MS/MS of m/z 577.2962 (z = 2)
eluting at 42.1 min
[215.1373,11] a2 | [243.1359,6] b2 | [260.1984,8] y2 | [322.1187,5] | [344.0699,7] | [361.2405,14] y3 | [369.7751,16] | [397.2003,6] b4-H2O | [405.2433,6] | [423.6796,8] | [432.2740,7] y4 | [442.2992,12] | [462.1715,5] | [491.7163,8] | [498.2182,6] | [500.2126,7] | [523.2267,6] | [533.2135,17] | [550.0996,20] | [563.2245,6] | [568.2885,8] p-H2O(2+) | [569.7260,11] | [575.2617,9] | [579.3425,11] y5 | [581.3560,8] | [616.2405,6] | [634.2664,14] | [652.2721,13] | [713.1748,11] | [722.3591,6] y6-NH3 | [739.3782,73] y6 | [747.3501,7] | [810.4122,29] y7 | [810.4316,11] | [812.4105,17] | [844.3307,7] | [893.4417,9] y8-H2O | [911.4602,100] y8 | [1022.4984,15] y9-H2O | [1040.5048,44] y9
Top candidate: IETAC[Carbamidomethyl]FATIK
Estimated confidence: 0.99
PTMs: carbamidomethylation on C5
Monoisotopic mass: 1152.5849 Da
Mass error: -6.1 ppm
Cleavages seen: 8 of 9
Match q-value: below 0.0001
Organism: Bos taurus
Stretches of unproven order: I9-K10

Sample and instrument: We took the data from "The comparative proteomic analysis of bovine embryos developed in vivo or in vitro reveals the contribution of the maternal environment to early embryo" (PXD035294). Source species: Bos taurus. The proteins underwent trypsin digestion. Instrument: timsTOF.